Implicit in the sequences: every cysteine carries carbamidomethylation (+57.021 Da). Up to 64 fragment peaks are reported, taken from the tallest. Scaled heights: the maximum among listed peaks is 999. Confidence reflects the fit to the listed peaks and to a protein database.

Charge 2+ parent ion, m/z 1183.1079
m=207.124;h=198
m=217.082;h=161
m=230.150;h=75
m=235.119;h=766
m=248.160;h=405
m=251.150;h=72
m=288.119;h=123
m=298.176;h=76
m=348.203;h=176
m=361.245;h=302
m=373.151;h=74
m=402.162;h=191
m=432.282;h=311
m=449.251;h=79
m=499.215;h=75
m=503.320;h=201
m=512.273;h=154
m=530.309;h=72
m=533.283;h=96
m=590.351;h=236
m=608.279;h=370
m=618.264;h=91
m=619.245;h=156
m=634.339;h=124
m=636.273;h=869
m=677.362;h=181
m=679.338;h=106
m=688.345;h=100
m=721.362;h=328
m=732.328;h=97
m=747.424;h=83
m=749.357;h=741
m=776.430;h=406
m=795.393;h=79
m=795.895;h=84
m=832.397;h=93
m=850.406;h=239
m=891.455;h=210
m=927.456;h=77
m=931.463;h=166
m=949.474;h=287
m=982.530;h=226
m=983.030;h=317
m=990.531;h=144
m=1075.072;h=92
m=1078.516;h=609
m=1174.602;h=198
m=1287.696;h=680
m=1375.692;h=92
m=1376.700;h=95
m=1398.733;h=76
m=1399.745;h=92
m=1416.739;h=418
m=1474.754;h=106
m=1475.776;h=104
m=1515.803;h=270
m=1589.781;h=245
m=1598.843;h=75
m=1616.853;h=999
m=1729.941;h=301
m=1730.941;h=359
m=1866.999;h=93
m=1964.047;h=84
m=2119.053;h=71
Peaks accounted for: int(PH-CO) = 207.124 | b2 = 217.082 | y2-H2O = 230.150 | int(PH) = 235.119 | y2 = 248.160 | int(HI) = 251.150 | b3 = 288.119 | int(PTV) = 298.176 | int(PHI) = 348.203 | y3 = 361.245 | b4 = 402.162 | y4 = 432.282 | int(PHIT) = 449.251 | b5 = 499.215 | y5 = 503.320 | int(PTVVD) = 512.273 | y6 = 590.351 | a6 = 608.279 | b6-H2O = 618.264 | b6-NH3 = 619.245 | b6 = 636.273 | int(PHITVE) = 677.362 | b13-H2O++ = 679.338 | b13++ = 688.345 | a7 = 721.362 | b7-NH3 = 732.328 | b7 = 749.357 | y7 = 776.430 | b15++ = 795.393 | b15++ iso1 = 795.895 | b8-H2O = 832.397 | b8 = 850.406 | y8 = 891.455 | b9-H2O = 931.463 | b9 = 949.474 | y18++ = 982.530 | y18++ iso1 = 983.030 | y9 = 990.531 | y20++ = 1075.072 | b10 = 1078.516 | precursor-NH3++ = 1174.602 | y12 = 1287.696 | b13 = 1375.692 | b13 iso1 = 1376.700 | y13-H2O = 1398.733 | y13-H2O iso1 = 1399.745 | y13 = 1416.739 | b14 = 1474.754 | y14 = 1515.803 | b15 = 1589.781 | y15-H2O = 1598.843 | y15 = 1616.853 | y16 = 1729.941 | y16 iso1 = 1730.941 | y17 = 1866.999 | y18 = 1964.047
Proposed peptide: TDANPHITVEPTVVDWSAALTK (confidence 99%)
PTMs: none | Formula: C105H165N27O35 | Calculated monoisotopic mass: 2364.1961 Da | Error: +2.2 ppm | Species: Acetivibrio thermocellus | Neutral mass: 2364.201 Da | Order not fixed by the main ion series: T1-D2, P11-V13, T21-K22

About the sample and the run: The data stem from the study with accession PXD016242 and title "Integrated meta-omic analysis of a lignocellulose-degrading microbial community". A cellulose-degrading, methane-producing microbial consortium (SEM1b) enriched from a biogas reactor was grown on spruce cellulose and sampled over its life cycle at eight time points in triplicate flasks. Metaproteomics, with metatranscriptomics and metabolomics, was used to estimate absolute protein and RNA levels and protein-to-RNA ratios per population over time. The sample: organism: SEM1b microbial consortium (Ruminiclostridium thermocellum, Coprothermobacter proteolyticus, Methanothermobacter thermautotrophicus and others); material: cells from culture; medium: spruce cellulose medium; time: 38 h. Enzyme used for proteolysis: trypsin. The spectra come from Q Exactive, and fragmentation was by HCD.